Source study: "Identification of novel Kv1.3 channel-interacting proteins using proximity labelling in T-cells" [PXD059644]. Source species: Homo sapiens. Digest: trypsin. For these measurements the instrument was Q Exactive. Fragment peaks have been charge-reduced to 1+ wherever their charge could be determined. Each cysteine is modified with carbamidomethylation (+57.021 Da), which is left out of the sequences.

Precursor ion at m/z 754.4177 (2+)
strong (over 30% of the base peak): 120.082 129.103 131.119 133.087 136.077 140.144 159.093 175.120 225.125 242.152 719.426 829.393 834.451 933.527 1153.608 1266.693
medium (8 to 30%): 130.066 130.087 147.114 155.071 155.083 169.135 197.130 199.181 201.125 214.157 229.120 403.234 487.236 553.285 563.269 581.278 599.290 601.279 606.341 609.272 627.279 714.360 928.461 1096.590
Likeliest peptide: LQLGYVDIVFANR
Reliability: almost certain, 99%
PTMs: none
Molecular formula: C70H110N18O19
Precursor error: +0.9 ppm
Explained intensity: 56%
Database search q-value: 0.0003
From protein: Voltage-gated potassium channel subunit beta-3 (KCNAB3, O43448)
Location: 188-200
Taxon: Homo sapiens
Residues the ladder does not order: L1-Q2, V9-N12
Fragment ions: 175.120 y1 | 606.341 y5 | 719.426 y6 | 834.451 y7 | 933.527 y8 | 1096.590 y9 | 1153.608 y10 | 1266.693 y11 | 242.152 b2 | 225.125 b2-NH3 | 214.157 a2 | 201.125 DI-CO internal | 229.120 DI internal | 120.082 F immonium | 136.077 Y immonium